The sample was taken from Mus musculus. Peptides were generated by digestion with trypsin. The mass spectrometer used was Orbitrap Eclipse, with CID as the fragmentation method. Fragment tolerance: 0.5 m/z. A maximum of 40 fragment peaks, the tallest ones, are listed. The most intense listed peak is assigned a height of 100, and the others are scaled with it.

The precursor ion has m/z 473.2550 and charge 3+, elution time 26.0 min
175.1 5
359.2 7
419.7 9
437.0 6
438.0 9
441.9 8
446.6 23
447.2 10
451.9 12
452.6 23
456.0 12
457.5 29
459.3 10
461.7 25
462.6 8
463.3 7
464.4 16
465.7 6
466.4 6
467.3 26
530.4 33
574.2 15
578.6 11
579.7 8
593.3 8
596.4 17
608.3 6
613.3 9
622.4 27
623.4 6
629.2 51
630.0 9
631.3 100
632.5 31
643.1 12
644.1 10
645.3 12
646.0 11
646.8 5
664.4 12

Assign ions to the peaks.
- 175.1: y1 +R
- 359.2: y3 +PS
- 574.2: y5 +SQ
- 466.4: b5++
- 530.4: b6++ +Q
- 622.4: b8++ +PS
- 664.4: b3-NH3
- 467.3: p-H2O+++

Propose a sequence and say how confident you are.
[TMTpro]-RGYYSQPSR, probability 0.99

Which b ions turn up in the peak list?
b5, b6 and b8.